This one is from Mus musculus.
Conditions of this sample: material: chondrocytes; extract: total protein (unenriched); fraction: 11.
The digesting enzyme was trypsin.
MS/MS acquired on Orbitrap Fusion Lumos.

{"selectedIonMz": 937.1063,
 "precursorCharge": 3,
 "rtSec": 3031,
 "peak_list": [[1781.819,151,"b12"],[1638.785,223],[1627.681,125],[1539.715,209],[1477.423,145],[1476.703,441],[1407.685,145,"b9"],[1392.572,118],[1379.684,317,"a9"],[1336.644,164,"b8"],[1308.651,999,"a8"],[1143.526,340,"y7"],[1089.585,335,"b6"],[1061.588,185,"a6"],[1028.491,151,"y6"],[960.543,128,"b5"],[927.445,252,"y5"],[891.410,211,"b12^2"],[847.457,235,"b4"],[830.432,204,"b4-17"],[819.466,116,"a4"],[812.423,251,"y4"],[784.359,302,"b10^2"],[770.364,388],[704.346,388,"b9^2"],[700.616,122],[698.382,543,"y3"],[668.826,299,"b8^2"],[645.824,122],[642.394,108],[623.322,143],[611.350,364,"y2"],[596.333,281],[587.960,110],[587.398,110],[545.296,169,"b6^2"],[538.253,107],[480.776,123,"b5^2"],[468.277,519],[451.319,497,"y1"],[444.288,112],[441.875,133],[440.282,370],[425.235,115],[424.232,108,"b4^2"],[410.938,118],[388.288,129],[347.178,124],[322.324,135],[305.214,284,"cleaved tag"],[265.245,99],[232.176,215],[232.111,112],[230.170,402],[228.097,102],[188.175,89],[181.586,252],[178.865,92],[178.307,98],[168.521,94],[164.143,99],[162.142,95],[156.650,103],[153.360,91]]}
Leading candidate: (tmtpro)-REQELESC(cam)AC(cam)VDTDNSC(cam)K(tmtpro) (0.99)
PTMs: a TMTpro tag on the N-terminus, carbamidomethylation on C8, carbamidomethylation on C10, carbamidomethylation on C17 and a TMTpro tag on K18
Error: -0.1 ppm
Matched intensity: 53%
Bond coverage: 13 of 17
From protein: Disintegrin and metalloproteinase domain-containing protein 17 (Adam17, Q9Z0F8)
Position in protein: 584-601
Protein's organism: Mus musculus